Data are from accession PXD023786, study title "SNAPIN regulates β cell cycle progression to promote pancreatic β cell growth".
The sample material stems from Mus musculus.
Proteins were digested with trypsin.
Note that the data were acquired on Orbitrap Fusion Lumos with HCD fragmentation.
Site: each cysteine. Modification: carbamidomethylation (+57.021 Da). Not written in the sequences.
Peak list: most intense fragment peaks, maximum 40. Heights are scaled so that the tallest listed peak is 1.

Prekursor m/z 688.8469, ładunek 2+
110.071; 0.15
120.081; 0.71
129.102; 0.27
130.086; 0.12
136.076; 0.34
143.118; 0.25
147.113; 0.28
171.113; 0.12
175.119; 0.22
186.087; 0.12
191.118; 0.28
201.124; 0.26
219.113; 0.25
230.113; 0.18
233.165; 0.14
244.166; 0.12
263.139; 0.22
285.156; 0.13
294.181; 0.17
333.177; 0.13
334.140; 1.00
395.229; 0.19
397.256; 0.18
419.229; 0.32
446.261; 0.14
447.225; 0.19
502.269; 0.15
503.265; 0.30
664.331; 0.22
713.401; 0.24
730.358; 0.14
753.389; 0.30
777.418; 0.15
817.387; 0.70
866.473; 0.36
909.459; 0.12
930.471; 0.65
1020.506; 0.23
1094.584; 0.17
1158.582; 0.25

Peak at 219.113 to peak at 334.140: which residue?
Observed difference: 115.027. Matching residue: aspartate (D). Residue mass: 115.027.

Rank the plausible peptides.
{"FADILSM[Oxidation]ADHLK": "99%"}

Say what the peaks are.
y1: 147.113
y3: 397.256
y6: 730.358
y7: 817.387
y8: 930.471
y10: 1158.582
b2: 219.113
b3: 334.140
b4: 447.225
y1-H2O: 129.102
y1-NH3: 130.086
y7-CH4SO: 753.389
y8-CH4SO: 866.473
y10-CH4SO: 1094.584
a2: 191.118
a4: 419.229
internal LS: 201.124
imm. H: 110.071
imm. F: 120.081

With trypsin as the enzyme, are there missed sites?
No, none.

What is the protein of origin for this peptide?
F-box only protein 30 (Fbxo30, Q8BJL1), residues 695 to 706.

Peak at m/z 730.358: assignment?
The annotation at m/z 730.358 is y6, which stands for the last 6 residues (MADHLK), charge 1+.